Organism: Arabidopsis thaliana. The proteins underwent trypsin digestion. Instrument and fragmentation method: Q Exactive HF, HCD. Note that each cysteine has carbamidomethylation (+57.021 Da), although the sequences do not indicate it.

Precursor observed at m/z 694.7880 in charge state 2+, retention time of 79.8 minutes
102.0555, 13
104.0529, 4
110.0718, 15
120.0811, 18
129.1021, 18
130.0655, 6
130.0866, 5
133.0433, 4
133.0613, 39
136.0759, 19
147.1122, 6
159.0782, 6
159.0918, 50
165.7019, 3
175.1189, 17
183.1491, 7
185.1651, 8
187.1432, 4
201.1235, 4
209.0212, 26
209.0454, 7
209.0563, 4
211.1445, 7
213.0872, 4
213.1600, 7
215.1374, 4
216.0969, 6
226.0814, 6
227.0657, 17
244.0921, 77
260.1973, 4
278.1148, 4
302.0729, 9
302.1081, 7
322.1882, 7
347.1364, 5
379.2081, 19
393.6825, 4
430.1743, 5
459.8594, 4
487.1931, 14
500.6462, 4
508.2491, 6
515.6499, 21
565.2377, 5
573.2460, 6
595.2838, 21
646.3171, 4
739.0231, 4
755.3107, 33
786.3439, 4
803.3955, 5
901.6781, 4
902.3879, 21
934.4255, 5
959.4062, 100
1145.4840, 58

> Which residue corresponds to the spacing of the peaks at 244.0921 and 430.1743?
Peak-to-peak difference 186.0822; matches tryptophan (W), residue mass 186.0793.

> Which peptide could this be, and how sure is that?
DQWGFCSEGFR (confidence 0.99)

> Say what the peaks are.
* 102.06 = Imm-E
* 120.08 = Imm-F
* 133.04 = Imm-C(cam)
* 159.09 = Imm-W
* 175.12 = y1
* 216.10 = a2
* 226.08 = b2-H2O
* 227.07 = b2-NH3
* 244.09 = b2
* 322.19 = y2
* 379.21 = y3
* 430.17 = b3
* 487.19 = b4
* 508.25 = y4
* 573.25 = y9++
* 595.28 = y5
* 755.31 = y6
* 902.39 = y7
* 959.41 = y8
* 1145.48 = y9

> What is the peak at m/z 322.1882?
The signal at m/z 322.1882 corresponds to y2, namely the last 2 residues (FR), charge 1+.